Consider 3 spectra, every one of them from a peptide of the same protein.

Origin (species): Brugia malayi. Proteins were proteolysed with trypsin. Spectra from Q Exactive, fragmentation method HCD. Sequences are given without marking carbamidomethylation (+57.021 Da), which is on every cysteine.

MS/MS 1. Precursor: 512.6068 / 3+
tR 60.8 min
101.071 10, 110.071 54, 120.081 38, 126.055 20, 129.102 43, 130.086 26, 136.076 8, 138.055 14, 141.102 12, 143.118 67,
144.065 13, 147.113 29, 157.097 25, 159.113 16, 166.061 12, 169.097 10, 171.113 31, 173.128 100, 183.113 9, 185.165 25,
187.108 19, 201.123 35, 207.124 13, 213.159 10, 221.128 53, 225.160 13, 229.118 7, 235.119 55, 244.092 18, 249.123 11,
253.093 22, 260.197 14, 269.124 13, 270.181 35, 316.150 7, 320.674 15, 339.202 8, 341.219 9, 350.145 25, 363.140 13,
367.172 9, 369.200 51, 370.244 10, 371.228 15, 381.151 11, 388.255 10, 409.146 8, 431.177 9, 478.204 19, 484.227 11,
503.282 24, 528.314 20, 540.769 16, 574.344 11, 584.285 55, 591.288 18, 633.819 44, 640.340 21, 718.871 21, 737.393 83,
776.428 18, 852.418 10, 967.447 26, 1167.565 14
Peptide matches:
1. VGIVSLDDPHDQLK (confidence 0.99)
Identified fragments: int SL-CO 173.128 | y6 737.393 | int GI-CO 143.118 | y10++ 584.285 | int PH 235.119 | imm(H) 110.071 | y6++ 369.200 | y11++ 633.819 | a2 129.102 | int SL 201.123 | b3 270.181 | int GI 171.113 | y1 147.113 | y1-NH3 130.086 | y8 967.447 | int IV-CO 185.165 | int DPH 350.145 | b2 157.097 | y4 503.282 | int HD 253.093 | y5 640.340 | y13++ 718.871 | int PHDQ 478.204 | int VS 187.108 | int PHDQL 591.288 | int DQ 244.092 | int VS-CO 159.113 | y9++ 540.769 | y5++ 320.674 | y3-NH3 371.228 | y10 1167.565 | y2 260.197 | int PH-CO 207.124 | int HDQ 381.151 | y8++ 484.227 | imm(Q) 101.071 | y3 388.255 | int IV 213.159 | int VS-H2O 169.097 | y7 852.418 | y3-H2O 370.244 | int SLDD 431.177 | int SL-H2O 183.113 | int SLD 316.150 | int LD 229.118

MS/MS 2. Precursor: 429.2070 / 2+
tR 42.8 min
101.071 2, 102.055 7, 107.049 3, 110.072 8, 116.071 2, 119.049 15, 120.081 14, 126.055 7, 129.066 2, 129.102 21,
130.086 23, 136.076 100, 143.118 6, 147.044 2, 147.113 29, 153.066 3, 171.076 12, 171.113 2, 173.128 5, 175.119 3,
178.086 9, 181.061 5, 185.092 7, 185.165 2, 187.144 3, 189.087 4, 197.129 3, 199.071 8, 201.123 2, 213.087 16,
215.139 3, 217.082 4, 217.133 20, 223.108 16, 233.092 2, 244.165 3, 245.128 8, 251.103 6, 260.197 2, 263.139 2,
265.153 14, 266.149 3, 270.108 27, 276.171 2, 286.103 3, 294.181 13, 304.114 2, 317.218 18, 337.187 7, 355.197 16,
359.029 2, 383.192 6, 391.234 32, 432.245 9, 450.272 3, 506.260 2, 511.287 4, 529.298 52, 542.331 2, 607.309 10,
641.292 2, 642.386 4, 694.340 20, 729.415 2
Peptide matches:
1. YSTDPFK (confidence 0.99)
Identified fragments: imm(Y) 136.076 | y3 391.234 | y1 147.113 | y1-NH3 130.086 | y1-H2O 129.102 | y6 694.340 | int PF-CO 217.133 | a2 223.108 | int DP 213.087 | imm(F) 120.081 | y2 294.181 | int ST-H2O 171.076 | y5 607.309 | int PF 245.128 | int TD-H2O 199.071 | int DP-CO 185.092 | b2 251.103 | int ST 189.087 | int TD 217.082 | int STD-H2O 286.103 | b2-H2O 233.092 | int STD 304.114 | y2-H2O 276.171 | y4 506.260

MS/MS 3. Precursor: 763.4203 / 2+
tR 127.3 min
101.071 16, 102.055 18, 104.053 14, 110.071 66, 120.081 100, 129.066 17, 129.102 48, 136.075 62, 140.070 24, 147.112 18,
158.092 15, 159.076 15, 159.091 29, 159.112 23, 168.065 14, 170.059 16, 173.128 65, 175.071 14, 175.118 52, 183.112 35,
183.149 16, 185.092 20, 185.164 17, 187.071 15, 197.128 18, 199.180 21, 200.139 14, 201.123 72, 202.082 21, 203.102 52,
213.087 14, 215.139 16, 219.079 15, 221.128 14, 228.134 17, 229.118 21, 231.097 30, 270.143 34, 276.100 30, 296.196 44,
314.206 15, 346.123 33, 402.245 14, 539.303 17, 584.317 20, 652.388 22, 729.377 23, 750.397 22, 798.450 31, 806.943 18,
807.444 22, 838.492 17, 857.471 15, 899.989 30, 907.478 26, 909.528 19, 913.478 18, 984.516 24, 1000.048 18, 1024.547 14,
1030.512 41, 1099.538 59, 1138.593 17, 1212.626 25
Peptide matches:
1. LSLLDADTLYFVR (confidence 0.99)
Identified fragments: imm(F) 120.081 | b2 201.123 | a2 173.128 | imm(Y) 136.075 | y9 1099.538 | y1 175.118 | b3-H2O 296.196 | b2-H2O 183.112 | y6 798.450 | y10 1212.626 | y8 984.516 | y4 584.317 | y7 913.478 | b3 314.206 | y1-NH3 158.092
Likely also present: TEDMSNLTFLNDASVLHNLR/3 at m/z 764.04, with b2 231.097 | b3 346.123 | y3 402.245 | y4 539.303 | y5 652.388 | y7 838.492 | y8 909.528 | y9 1024.547 | y10 1138.593

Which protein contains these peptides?
Fibronectin type III domain containing protein (Bm4801, A0A4E9F3V9).